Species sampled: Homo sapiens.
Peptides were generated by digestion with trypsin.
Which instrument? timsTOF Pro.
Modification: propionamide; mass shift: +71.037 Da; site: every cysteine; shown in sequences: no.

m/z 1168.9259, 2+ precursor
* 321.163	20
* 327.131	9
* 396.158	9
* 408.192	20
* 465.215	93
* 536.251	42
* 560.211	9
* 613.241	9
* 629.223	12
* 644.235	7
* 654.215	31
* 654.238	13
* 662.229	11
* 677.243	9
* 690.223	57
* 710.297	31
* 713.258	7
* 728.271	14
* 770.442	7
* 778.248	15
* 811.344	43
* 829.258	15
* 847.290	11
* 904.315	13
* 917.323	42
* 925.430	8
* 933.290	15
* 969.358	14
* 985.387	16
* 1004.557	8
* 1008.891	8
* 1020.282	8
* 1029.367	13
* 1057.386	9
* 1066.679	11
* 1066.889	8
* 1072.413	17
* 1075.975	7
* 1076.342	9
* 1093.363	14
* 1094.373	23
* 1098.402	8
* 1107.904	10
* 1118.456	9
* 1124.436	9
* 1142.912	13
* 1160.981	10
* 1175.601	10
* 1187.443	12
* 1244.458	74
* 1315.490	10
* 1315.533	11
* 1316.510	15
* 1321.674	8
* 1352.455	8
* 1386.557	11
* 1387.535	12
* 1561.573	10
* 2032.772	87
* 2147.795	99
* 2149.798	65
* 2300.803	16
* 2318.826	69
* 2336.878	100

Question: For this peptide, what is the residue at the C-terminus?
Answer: Lysine, written K.

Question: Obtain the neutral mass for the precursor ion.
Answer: It is 2335.837 Da, since (m/z − 1.00728) × 2 gives that value.

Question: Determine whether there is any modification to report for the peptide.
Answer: Yes. What should be reported: acetylation on the N-terminus and oxidation on M1.

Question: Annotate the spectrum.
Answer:
321.163: y2+
327.131: internal DPN
408.192: y3+
465.215: y4+
536.251: y5+
662.229: a5+
690.223: b5+
710.297: y6+
713.258: b6-CH4SO+
811.344: y7+
933.290: b7-H2O+
985.387: y8+
1072.413: y9+
1076.342: b9-NH3+
1093.363: b9+
1187.443: y10+
1244.458: y11+
1315.490: y12+
1352.455: b12+
1386.557: y13+
2032.772: y18+
2147.795: y19+

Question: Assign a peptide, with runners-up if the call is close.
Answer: [Acetyl]-M[Oxidation]DPNCSCAAGDSCTCAGSCK
Est. probability: 0.99
Runners-up: none

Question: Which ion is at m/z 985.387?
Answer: m/z 985.387: y8+, the last 8 residues (CTCAGSCK), charge 1+.